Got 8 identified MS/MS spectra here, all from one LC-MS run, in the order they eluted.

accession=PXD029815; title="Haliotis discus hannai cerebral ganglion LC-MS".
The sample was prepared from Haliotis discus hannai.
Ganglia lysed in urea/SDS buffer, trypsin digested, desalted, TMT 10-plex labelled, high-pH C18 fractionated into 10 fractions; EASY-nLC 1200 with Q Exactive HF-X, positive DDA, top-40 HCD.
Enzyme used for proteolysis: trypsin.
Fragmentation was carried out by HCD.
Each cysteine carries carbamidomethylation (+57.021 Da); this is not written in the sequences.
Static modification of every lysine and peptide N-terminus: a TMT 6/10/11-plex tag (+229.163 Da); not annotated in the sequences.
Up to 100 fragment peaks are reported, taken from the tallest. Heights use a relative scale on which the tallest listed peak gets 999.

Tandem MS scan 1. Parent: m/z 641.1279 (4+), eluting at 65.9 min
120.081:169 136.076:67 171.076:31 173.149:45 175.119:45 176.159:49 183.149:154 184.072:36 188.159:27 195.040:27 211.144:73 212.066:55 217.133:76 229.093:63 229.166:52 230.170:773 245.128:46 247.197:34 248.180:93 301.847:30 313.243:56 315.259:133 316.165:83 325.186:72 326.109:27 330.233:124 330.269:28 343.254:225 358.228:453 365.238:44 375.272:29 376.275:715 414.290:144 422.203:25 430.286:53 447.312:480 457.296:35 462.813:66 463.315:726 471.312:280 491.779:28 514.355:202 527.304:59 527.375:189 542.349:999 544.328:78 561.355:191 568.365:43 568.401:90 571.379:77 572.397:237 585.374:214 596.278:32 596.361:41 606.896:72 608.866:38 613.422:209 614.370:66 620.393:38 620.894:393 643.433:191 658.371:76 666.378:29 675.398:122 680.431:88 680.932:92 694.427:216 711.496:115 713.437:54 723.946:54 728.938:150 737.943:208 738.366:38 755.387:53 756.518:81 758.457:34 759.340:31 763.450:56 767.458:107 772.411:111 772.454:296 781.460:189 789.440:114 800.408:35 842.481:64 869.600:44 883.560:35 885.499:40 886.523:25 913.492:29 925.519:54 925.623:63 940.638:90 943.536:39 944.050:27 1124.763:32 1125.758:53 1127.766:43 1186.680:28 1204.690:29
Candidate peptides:
1. QPLKPFAFSSPLNNNAK as its M+1 isotope, probability 0.99
Modifications: only the fixed ones
Calculated mass: 2559.4782 Da
Source protein: Hemocyanin type 2 (A0A7R6MNQ8)
Peak assignments: {"Imm-F": 120.081, "internal PL-CO": 183.149, "internal PL": 211.144, "internal PF-CO": 217.133, "internal NN": 229.093, "tag ion": 230.170, "internal PF": 245.128, "internal PFA": 316.165, "internal PLN": 325.186, "a1": 330.233, "b1": 358.228, "y1": 376.275, "y2-NH3": 430.286, "y2": 447.312, "b4 2+": 463.315, "y7-NH3 2+": 491.779, "y15 4+": 527.304, "y3-NH3": 544.328, "y3": 561.355, "b3": 568.365, "internal PLK": 568.401, "b6 2+": 585.374, "b7 2+": 620.894, "y4-NH3": 658.371, "y4": 675.398, "b8 2+": 694.427, "b9-H2O 2+": 728.938, "b9 2+": 737.943, "y5-NH3": 772.411, "b10-H2O 2+": 772.454, "b10 2+": 781.460, "y5": 789.440, "internal PLKPFA": 883.560, "y6-NH3": 885.499, "b12 2+": 886.523, "b4": 925.623}

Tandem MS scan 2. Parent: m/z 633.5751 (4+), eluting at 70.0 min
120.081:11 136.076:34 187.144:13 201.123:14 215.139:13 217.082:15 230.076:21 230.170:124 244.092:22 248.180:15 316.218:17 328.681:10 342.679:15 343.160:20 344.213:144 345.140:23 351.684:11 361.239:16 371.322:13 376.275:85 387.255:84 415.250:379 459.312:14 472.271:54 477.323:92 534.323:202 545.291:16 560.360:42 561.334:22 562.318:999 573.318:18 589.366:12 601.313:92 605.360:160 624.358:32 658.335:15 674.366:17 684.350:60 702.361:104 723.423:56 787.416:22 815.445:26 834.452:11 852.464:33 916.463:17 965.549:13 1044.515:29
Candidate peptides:
1. NQETINDLTDQLEYM(+15.99)TK as its M+1 isotope, probability 0.99
Modifications: oxidation on M15
Calculated mass: 2529.2674 Da
Source protein: Paramyosin (A0A286QYA2)
Peak assignments: {"Imm-Y": 136.076, "tag ion": 230.170, "a1": 316.218, "internal IND": 343.160, "b1": 344.213, "internal TDQ": 345.140, "y1": 376.275, "y2-H2O": 459.312, "b2": 472.271, "y2": 477.323, "y3-CH4SO": 560.360, "a3": 573.318, "b3": 601.313, "y3": 624.358, "a4": 674.366, "b4-H2O": 684.350, "b4": 702.361, "y4-CH4SO": 723.423, "y4": 787.416, "b5": 815.445, "y5-CH4SO": 852.464, "y5": 916.463, "y6-CH4SO": 965.549, "b7": 1044.515}

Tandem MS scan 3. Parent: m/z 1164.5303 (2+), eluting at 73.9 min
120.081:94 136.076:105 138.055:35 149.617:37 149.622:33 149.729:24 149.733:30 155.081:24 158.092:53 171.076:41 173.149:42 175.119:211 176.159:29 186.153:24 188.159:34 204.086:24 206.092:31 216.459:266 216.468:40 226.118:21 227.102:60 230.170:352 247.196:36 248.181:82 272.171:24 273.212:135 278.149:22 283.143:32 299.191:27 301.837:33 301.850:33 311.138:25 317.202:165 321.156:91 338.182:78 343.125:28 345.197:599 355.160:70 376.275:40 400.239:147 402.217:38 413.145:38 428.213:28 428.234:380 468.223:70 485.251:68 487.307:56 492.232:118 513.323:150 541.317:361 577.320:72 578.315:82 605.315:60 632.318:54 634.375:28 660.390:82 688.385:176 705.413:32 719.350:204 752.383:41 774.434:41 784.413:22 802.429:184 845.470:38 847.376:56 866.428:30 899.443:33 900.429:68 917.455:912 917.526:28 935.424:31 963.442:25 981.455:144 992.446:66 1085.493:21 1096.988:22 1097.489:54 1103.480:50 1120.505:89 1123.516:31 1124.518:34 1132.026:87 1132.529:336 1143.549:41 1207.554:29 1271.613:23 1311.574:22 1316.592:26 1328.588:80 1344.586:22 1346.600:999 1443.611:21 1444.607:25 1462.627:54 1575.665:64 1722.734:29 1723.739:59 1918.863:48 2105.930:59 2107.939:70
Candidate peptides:
1. DM(+15.99)LFNDPEQGSESFFYR as its M+1 isotope, probability 0.99
Modifications: oxidation on M2
Calculated mass: 2326.0415 Da
Source protein: Hemocyanin type 2 (A0A7R6MNQ8)
Peak assignments: {"Imm-F": 120.081, "Imm-Y": 136.076, "y1-NH3": 158.092, "y1": 175.119, "internal PE": 227.102, "tag ion": 230.170, "internal FY-CO": 283.143, "internal FY": 311.138, "a1": 317.202, "y2-NH3": 321.156, "y2": 338.182, "b1": 345.197, "internal PEQ": 355.160, "b2-CH4SO": 428.234, "y3-NH3": 468.223, "y3": 485.251, "b2": 492.232, "b3-CH4SO": 541.317, "a3": 577.320, "b3": 605.315, "y4": 632.318, "b4-CH4SO": 688.385, "y5": 719.350, "b4": 752.383, "b5-CH4SO": 802.429, "b5": 866.428, "b6-CH4SO": 917.455, "y7": 935.424, "b6-H2O": 963.442, "b6": 981.455, "y8": 992.446, "y9-NH3": 1103.480, "y9": 1120.505, "parent-CH4SO 2+": 1132.026, "parent-CH4SO 2+ iso1": 1132.529, "b8-CH4SO": 1143.549, "b8": 1207.554, "b9-CH4SO": 1271.613, "y11-H2O": 1328.588, "y11": 1346.600, "y12-H2O": 1443.611, "y12-NH3": 1444.607, "b11-NH3": 1462.627, "y13": 1575.665, "y14": 1722.734, "y14 iso1": 1723.739, "y16-CH4SO": 1918.863}

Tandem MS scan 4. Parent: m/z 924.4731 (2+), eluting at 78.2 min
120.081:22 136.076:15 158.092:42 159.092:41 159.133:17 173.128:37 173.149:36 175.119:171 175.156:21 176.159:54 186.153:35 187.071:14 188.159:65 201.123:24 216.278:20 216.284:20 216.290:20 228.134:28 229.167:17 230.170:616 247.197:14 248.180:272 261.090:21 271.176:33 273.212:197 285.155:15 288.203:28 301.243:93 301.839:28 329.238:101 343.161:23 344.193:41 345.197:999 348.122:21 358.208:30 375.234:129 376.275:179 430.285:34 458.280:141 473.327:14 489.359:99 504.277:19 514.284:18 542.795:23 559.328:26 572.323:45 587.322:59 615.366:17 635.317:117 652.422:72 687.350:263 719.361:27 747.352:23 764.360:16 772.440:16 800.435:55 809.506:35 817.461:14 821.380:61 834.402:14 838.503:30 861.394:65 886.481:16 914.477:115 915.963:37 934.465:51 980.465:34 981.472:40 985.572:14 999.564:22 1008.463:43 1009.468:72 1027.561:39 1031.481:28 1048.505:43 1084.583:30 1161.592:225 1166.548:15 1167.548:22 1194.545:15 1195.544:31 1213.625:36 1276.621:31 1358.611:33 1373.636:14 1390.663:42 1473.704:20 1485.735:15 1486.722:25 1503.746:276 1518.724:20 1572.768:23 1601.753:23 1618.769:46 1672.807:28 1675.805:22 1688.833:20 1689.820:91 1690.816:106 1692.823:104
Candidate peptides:
1. N(+0.98)LNDLNLGEMESLR, probability 0.99
Modifications: deamidation on N1
Calculated mass: 1846.9298 Da
Source protein: Hemocyanin type 1 (A0A7R6RYX0)
Peak assignments: {"y1-NH3": 158.092, "internal SL-CO": 173.128, "y1": 175.119, "internal GE": 187.071, "internal SL": 201.123, "internal LN": 228.134, "tag ion": 230.170, "internal EM": 261.090, "y2-NH3": 271.176, "internal NLG": 285.155, "y2": 288.203, "internal LND": 343.161, "b1": 345.197, "internal MES": 348.122, "y3-NH3": 358.208, "y3": 375.234, "a2": 430.285, "b2": 458.280, "y4": 504.277, "b3": 572.323, "y5": 635.317, "b4": 687.350, "y6": 764.360, "a5": 772.440, "b5": 800.435, "y7": 821.380, "a6": 886.481, "b6": 914.477, "parent-NH3 2+": 915.963, "y8": 934.465, "a7": 999.564, "b7": 1027.561, "y9-NH3": 1031.481, "y9": 1048.505, "b8": 1084.583, "y10": 1161.592, "b9": 1213.625, "y11": 1276.621, "y12-NH3": 1373.636, "y12": 1390.663, "b11": 1473.704, "y13-H2O": 1485.735, "y13-NH3": 1486.722, "y13": 1503.746}

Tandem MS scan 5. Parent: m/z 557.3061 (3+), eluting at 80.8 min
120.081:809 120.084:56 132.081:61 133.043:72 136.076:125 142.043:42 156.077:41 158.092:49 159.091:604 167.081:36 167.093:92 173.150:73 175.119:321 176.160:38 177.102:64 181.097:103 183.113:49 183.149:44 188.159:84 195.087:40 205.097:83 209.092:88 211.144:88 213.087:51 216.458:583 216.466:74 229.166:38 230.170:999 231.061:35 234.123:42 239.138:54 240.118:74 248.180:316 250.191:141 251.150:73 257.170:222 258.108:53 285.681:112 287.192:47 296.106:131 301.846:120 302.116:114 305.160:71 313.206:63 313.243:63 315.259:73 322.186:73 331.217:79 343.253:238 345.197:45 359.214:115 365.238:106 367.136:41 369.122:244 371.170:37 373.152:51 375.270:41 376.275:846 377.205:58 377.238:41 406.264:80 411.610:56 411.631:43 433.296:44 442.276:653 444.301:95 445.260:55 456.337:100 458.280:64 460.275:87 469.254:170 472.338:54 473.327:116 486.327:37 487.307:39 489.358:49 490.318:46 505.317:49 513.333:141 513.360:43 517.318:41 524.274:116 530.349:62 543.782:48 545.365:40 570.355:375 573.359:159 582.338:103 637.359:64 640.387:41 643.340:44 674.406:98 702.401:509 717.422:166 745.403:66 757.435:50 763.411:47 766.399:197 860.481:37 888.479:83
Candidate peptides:
1. M(+15.99)FLEWFGHK as its M+1 isotope, probability 0.99
Modifications: oxidation on M1
Calculated mass: 1667.8900 Da
Source protein: Metalloprotease (A0A0E3IRT4)
Peak assignments: {"Imm-F": 120.081, "Imm-W": 159.091, "tag ion": 230.170, "y2 2+": 257.170, "y3 2+": 285.681, "y4 2+": 359.214, "y1": 376.275, "b1": 377.205, "b2-CH4SO": 460.275, "y2": 513.333, "b2": 524.274, "y3": 570.355, "b3-CH4SO": 573.359, "b3": 637.359, "b4-CH4SO": 702.401, "y4": 717.422, "b4": 766.399, "b5-CH4SO": 888.479}

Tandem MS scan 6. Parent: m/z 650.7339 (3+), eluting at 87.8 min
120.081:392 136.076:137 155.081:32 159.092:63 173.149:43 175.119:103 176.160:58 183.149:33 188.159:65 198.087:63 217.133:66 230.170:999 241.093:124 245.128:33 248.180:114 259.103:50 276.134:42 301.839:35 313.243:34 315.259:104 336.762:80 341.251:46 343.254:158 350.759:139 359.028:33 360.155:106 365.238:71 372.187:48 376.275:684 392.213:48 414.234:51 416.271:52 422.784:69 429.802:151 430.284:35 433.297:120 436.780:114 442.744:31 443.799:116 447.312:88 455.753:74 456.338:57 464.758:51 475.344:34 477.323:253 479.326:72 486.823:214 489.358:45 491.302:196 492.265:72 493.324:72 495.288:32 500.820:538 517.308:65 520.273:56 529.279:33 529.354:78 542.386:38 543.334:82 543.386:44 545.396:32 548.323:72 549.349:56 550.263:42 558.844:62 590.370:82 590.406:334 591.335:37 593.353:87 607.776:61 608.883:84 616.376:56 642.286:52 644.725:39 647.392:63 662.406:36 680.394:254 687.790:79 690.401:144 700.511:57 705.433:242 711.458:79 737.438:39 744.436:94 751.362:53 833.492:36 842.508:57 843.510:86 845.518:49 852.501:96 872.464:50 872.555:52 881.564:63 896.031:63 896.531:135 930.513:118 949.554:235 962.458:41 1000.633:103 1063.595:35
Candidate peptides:
1. LKWNPFDLTK as its M+1 isotope, probability 0.99
Modifications: only the fixed ones
Calculated mass: 1948.1755 Da
Source protein: Catalase (cat, A0A8K1T1K0)
Peak assignments: {"Imm-F": 120.081, "Imm-W": 159.092, "tag ion": 230.170, "a1": 315.259, "b1": 343.254, "b2 2+": 350.759, "internal PFD": 360.155, "y1": 376.275, "b3 2+": 443.799, "y2": 477.323, "b4 2+": 500.820, "b5 2+": 549.349, "y3": 590.406, "parent-NH3 3+": 644.725, "b7 2+": 680.394, "b2": 700.511, "y4": 705.433, "y5": 852.501, "y6": 949.554, "b4": 1000.633, "y7": 1063.595}

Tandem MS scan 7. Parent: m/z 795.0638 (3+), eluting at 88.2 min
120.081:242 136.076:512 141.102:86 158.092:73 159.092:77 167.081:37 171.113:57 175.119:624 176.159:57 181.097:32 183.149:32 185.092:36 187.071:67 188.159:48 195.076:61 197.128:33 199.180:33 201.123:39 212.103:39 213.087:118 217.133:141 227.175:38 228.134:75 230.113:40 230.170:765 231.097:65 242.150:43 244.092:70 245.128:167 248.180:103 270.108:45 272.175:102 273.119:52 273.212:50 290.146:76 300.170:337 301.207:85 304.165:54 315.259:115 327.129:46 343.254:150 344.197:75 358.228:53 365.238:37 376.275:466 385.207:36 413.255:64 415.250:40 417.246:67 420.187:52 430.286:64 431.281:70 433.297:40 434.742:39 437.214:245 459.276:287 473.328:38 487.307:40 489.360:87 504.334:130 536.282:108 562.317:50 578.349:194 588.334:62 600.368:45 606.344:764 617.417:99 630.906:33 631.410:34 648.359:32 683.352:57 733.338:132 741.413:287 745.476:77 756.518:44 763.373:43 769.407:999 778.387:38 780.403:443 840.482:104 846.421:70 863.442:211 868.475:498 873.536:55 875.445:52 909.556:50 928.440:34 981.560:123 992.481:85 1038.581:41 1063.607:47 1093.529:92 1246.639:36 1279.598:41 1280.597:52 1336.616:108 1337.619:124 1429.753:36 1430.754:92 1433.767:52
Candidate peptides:
1. AGTFYVLGGETEM(+15.99)PFVFDR as its M+2 isotope, probability 0.99
Modifications: oxidation on M13
Calculated mass: 2380.1612 Da
Source protein: Hemocyanin type 1 (A0A7R6RYX0)
Peak assignments: {"Imm-F": 120.081, "Imm-Y": 136.076, "y1-NH3": 158.092, "internal LG": 171.113, "y1": 175.119, "internal GE": 187.071, "internal ET-H2O": 213.087, "internal PF-CO": 217.133, "internal LGG": 228.134, "tag ion": 230.170, "internal ET": 231.097, "internal GGE": 244.092, "internal PF": 245.128, "y2-NH3": 273.119, "a1": 273.212, "y2": 290.146, "b1": 301.207, "internal PFV": 344.197, "b2": 358.228, "y3-NH3": 420.187, "a3": 431.281, "y3": 437.214, "b3": 459.276, "y4": 536.282, "a4": 578.349, "b4-H2O": 588.334, "b4": 606.344, "y5": 683.352, "a5": 741.413, "y6-NH3": 763.373, "b5": 769.407, "y6": 780.403, "a6": 840.482, "y7-CH4SO": 863.442, "b6": 868.475, "b7": 981.560, "y8-CH4SO": 992.481, "b8": 1038.581, "y9-CH4SO": 1093.529, "y11-CH4SO": 1279.598, "y11-CH4SO iso1": 1280.597, "y12-CH4SO": 1336.616, "y12-CH4SO iso1": 1337.619}

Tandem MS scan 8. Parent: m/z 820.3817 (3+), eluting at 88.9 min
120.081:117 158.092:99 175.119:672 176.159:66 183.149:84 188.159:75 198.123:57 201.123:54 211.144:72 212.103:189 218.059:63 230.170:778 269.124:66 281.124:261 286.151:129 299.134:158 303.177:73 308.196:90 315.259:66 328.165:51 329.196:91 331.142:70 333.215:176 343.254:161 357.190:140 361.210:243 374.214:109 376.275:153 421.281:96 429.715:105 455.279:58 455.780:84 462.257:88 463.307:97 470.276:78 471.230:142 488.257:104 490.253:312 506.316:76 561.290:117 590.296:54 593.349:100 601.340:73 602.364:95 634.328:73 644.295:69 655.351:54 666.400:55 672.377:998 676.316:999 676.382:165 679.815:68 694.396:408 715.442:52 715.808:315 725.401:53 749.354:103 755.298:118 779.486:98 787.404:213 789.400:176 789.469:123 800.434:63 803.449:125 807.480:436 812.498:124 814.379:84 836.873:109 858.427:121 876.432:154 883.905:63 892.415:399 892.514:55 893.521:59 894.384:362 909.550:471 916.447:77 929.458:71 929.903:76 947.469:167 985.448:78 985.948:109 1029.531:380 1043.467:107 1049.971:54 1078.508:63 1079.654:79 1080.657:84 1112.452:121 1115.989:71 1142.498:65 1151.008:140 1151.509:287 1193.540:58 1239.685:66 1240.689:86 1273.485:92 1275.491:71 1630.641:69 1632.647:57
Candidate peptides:
1. MEADISAMQSDLEDAINAQR with a sodium ion in place of a proton (+21.982 Da) (unlocalised), probability 0.90
Source protein: Paramyosin (A0A286QYA2)
Peak assignments: {"y1-NH3": 158.092, "y1": 175.119, "internal IS": 201.123, "tag ion": 230.170, "y2-NH3": 286.151, "y2": 303.177, "internal AMQ": 331.142, "a1": 333.215, "y3-NH3": 357.190, "b1": 361.210, "y3": 374.214, "a2": 462.257, "y4-NH3": 471.230, "y4": 488.257, "b2": 490.253, "b3": 561.290, "y5": 601.340, "y6-NH3": 655.351, "y6": 672.377, "b4": 676.316, "y7": 787.404, "b5": 789.400, "parent-H2O 3+": 814.379, "b6-H2O": 858.427, "b6": 876.432, "y16-NH3 2+": 883.905, "y16 2+": 892.415, "y8": 916.447, "b7-H2O": 929.458, "b7": 947.469, "y18 2+": 985.448, "y18 2+ iso1": 985.948, "y9": 1029.531, "y19 2+": 1049.971, "b8": 1078.508}